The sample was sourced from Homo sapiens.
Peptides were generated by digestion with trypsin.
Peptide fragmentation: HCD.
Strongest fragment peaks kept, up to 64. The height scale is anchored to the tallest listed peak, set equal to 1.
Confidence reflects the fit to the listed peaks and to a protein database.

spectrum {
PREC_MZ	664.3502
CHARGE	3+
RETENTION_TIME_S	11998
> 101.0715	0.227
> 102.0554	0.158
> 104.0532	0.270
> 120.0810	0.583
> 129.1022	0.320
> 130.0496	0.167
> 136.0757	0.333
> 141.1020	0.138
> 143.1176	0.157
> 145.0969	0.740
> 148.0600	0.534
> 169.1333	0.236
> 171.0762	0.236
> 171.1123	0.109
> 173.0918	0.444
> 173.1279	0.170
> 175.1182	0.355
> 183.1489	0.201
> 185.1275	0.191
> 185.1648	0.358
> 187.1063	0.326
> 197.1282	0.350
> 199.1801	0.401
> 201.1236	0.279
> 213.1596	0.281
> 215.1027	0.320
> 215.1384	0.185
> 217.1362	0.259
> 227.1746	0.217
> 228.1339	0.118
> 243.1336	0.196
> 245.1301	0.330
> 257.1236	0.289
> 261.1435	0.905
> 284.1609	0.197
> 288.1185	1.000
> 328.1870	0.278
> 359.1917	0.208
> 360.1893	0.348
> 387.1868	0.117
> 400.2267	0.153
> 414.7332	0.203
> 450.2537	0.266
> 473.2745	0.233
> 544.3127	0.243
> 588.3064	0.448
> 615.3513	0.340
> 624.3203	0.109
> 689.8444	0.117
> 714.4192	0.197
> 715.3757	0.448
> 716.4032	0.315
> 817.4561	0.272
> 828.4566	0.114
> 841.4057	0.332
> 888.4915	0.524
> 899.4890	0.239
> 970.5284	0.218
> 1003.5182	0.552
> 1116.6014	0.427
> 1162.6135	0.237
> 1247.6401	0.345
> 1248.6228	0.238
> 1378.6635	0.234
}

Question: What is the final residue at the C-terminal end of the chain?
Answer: R, that is, arginine.

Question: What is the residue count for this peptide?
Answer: Peptide length = 18 residues.

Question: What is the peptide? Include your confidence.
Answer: TADVIIMMLDATKGEVQR 99%

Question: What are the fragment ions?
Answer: 175.1182: y1, 588.3064: y5, 716.4032: y6, 817.4561: y7, 888.4915: y8, 1003.5182: y9, 1116.6014: y10, 1247.6401: y11, 624.3203: y11(2+), 1378.6635: y12, 689.8444: y12(2+), 173.0918: b2, 288.1185: b3, 387.1868: b4, 400.2267: y7-H2O(2+), 145.0969: a2, 359.1917: a4, 328.1870: DVI internal, 101.0715: imm(Q), 102.0554: imm(E), 104.0532: imm(M)

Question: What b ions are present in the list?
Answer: b2, b3 and b4.

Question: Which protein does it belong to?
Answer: Developmentally-regulated GTP-binding protein 2 (DRG2, P55039), residues 139 to 156.